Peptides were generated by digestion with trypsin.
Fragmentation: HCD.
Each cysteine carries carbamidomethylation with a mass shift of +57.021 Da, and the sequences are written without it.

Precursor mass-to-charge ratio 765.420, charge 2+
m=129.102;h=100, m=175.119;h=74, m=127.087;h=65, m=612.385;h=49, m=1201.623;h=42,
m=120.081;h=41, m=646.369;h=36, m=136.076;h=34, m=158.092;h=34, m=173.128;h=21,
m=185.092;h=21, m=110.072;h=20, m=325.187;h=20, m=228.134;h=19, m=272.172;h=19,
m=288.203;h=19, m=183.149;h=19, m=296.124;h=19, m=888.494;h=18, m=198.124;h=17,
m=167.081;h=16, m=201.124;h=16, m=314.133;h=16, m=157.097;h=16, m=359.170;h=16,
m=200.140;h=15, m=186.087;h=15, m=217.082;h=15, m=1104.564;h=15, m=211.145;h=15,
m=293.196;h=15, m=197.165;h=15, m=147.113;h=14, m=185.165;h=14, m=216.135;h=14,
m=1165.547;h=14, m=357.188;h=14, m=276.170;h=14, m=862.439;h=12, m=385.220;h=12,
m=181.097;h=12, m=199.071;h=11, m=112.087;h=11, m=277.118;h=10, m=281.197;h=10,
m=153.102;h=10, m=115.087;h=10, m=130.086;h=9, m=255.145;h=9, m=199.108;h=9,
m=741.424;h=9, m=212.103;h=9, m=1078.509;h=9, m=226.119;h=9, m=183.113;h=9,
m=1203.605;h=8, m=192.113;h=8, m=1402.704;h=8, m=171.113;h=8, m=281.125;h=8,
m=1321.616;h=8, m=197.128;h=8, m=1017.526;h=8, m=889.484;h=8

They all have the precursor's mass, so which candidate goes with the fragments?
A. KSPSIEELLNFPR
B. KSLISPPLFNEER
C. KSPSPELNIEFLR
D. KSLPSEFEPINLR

Choice D (KSLPSEFEPINLR).

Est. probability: 0.99
Matched peaks:
m/z 175.119: y1
m/z 288.203: y2
m/z 612.385: y5
m/z 741.424: y6
m/z 888.494: y7
m/z 1017.526: y8
m/z 1104.564: y9
m/z 1201.623: y10
m/z 216.135: b2
m/z 158.092: y1-NH3
m/z 385.220: y3-NH3
m/z 198.124: b2-H2O
m/z 199.108: b2-NH3
m/z 296.124: internal PSE-H2O
m/z 314.133: internal PSE
m/z 325.187: internal PIN
m/z 112.087: immonium R-NH3
m/z 120.081: immonium F